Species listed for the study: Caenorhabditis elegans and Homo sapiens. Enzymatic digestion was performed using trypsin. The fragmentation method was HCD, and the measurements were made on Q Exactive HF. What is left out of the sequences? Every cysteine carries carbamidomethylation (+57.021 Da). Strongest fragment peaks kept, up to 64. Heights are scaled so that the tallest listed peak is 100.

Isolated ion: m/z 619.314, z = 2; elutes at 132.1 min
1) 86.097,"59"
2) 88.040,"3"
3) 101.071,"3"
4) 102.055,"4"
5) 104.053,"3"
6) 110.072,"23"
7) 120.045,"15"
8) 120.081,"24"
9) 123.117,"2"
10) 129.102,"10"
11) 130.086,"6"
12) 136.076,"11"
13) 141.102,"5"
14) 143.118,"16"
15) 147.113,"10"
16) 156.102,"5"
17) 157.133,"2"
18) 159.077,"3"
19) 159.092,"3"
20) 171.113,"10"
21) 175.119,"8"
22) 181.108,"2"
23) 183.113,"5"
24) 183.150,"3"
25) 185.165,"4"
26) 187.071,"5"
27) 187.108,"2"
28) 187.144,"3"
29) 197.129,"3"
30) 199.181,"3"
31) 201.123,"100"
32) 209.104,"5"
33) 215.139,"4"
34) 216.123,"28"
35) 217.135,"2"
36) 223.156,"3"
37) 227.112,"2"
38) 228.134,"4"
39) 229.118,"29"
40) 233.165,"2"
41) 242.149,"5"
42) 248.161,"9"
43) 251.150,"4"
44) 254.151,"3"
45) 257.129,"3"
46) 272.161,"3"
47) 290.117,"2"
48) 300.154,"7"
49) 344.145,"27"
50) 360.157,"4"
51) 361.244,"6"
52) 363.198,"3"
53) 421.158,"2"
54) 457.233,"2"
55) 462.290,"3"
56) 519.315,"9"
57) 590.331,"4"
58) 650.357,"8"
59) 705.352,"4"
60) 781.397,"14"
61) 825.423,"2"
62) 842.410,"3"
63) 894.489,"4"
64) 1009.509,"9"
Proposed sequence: DIDIMMGTLTK
Estimated confidence: 99%
Mods: none
Elemental formula: C52H92N12O18S2
Bond coverage: 9 of 10
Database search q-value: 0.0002
Precursor neutral mass: 1236.613 Da
Order not fixed by the main ion series: D1-I2
Fragment assignments: 86.097 -> imm(L/I), 88.040 -> a1, 104.053 -> imm(M), 129.102 -> y1-H2O, 130.086 -> y1-NH3, 147.113 -> y1, 159.077 -> int GT, 187.144 -> int TL-CO, 197.129 -> int TL-H2O, 201.123 -> a2, 215.139 -> int TL, 229.118 -> b2, 248.161 -> y2, 254.151 -> int GTL-H2O, 272.161 -> int GTL, 290.117 -> int MGT, 344.145 -> b3, 360.157 -> int DIM, 361.244 -> y3, 421.158 -> int MMGT, 457.233 -> b4, 462.290 -> y4, 519.315 -> y5, 650.357 -> y6, 781.397 -> y7, 894.489 -> y8, 1009.509 -> y9